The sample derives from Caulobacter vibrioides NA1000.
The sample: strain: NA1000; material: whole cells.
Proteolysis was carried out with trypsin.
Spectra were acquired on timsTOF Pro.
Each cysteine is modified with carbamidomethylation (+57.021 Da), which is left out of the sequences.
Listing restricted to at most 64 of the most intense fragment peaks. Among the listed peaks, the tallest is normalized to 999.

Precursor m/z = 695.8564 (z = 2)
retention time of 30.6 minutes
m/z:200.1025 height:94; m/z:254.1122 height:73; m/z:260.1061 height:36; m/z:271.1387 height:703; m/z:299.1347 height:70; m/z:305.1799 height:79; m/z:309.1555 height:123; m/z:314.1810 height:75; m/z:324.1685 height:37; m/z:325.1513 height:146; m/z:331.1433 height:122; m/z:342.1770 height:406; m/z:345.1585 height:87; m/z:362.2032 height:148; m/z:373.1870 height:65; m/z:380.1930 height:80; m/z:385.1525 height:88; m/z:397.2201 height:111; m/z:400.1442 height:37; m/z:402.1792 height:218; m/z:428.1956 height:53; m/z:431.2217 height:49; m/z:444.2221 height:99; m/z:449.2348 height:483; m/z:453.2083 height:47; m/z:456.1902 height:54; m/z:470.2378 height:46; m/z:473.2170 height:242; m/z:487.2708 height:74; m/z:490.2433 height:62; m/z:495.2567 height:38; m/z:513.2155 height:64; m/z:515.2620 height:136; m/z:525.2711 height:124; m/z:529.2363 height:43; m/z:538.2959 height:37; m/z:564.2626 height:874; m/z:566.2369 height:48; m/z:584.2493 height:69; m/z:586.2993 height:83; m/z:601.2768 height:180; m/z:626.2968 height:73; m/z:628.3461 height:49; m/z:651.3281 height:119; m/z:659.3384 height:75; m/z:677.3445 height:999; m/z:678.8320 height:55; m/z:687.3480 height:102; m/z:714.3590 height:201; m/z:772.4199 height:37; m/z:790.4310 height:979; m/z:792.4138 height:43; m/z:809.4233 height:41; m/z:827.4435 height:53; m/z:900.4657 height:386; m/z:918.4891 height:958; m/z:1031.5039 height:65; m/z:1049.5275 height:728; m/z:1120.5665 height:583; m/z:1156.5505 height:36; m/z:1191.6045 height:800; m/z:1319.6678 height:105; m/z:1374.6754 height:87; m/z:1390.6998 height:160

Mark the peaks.
305.18 → y3
362.20 → y4
449.23 → y5
564.26 → y6
677.34 → y7
790.43 → y8
918.49 → y9
1049.53 → y10
525.27 → y10^2+
1120.57 → y11
1191.60 → y12
1319.67 → y13
200.10 → b2
271.14 → b3
342.18 → b4
473.22 → b5
601.28 → b6
714.36 → b7
827.44 → b8
431.22 → y5-H2O
659.34 → y7-H2O
772.42 → y8-H2O
651.33 → y13-H2O^2+
254.11 → b3-NH3
324.17 → b4-H2O
325.15 → b4-NH3
456.19 → b5-NH3
584.25 → b6-NH3
314.18 → a4
1390.70 → parent
260.11 → internal MQ
331.14 → internal AMQ
373.19 → internal MQL
402.18 → internal QAAM

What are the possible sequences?
AQAAMQLIDSGSAK (99%)

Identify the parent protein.
Conserved hypothetical membrane protein (CCNA_01724, A0A0H3C8N5), residues 206 to 219.

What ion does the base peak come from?
The ion y7 gives the peak at m/z 677.3445; it corresponds to the last 7 residues (IDSGSAK), charge 1+.